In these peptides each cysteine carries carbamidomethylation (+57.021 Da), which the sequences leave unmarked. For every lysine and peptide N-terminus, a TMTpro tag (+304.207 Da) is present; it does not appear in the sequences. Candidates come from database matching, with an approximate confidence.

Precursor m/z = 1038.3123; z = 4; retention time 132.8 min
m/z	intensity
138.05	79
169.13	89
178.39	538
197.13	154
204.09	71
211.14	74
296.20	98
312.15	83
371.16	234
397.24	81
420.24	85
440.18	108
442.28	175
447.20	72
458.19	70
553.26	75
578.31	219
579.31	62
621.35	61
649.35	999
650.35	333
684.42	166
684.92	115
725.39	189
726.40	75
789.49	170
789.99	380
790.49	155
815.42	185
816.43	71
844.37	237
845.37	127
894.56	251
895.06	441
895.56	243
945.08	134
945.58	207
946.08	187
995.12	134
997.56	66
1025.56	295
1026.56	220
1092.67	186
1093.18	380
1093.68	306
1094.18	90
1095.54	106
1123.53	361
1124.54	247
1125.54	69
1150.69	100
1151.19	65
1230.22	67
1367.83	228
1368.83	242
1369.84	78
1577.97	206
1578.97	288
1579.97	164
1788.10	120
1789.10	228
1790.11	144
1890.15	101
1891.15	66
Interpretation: DSATAQAWFSAIHSNAGDLLTRVVADIREQLGK via the M+1 peak [medium]
Observed mass: 4149.220 Da (M+1 peak)
Ions assigned:
420.24 → b1
440.18 → y5(2+) or b6(2+)
578.31 → b3
579.31 → b3+i
621.35 → y3
844.37 → y12(2+)
895.06 → y13(2+)
1093.68 → y17(2+)
1230.22 → y20(2+)
1789.10 → y13
1790.11 → y13+i

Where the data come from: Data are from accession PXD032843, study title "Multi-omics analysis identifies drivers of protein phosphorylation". The origin of the sample is Mus musculus. The peptides come from proteins digested with Lys-C. Method used for fragmentation: HCD. The fragment scans are low resolution (about ±0.5 m/z).